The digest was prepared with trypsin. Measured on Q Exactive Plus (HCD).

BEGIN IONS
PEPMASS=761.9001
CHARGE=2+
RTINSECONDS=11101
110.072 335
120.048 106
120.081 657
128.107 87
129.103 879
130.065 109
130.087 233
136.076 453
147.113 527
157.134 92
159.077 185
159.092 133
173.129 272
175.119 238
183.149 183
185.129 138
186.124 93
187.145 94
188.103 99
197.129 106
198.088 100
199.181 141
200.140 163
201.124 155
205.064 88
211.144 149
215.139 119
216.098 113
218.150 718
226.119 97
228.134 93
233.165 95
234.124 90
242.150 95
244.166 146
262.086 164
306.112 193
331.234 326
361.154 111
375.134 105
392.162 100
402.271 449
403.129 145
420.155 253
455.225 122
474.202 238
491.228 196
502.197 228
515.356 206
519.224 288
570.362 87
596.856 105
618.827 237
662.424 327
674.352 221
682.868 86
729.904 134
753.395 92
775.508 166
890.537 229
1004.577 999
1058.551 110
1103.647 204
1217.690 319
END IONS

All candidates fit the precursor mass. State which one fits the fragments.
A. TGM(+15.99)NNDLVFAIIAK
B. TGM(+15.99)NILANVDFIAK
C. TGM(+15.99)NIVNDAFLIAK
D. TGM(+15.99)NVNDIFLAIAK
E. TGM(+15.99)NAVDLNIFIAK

D (TGM(+15.99)NVNDIFLAIAK). Counting the matched b and y ions gives 11 for A, 9 for B, 10 for C, 16 for D and 9 for E.

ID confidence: 99%
Marked peaks: 1004.577 is y9 | 129.103 is y1-18 | 218.150 is y2 | 120.081 is imm. F | 147.113 is y1 | 402.271 is y4 | 662.424 is y6 | 331.234 is y3 | 1217.690 is y11 | 519.224 is b5 | 420.155 is b4 | 130.087 is y1-17 | 890.537 is y8 | 502.197 is b5-17 | 674.352 is y12-17(2+) | 515.356 is y5 | 1103.647 is y10 | 491.228 is a5 | 306.112 is b3 | 159.077 is b2 | 775.508 is y7 | 262.086 is M(+15.99)N internal | 200.140 is y2-18 | 201.124 is y2-17 | 403.129 is b4-17 | 185.129 is LA internal | 729.904 is prec-64(2+) | 455.225 is b5-64 | 361.154 is M(+15.99)NV internal | 392.162 is a4 | 157.134 is LA-28 internal | 753.395 is prec-17(2+) | 205.064 is GM(+15.99) internal | 682.868 is y12(2+)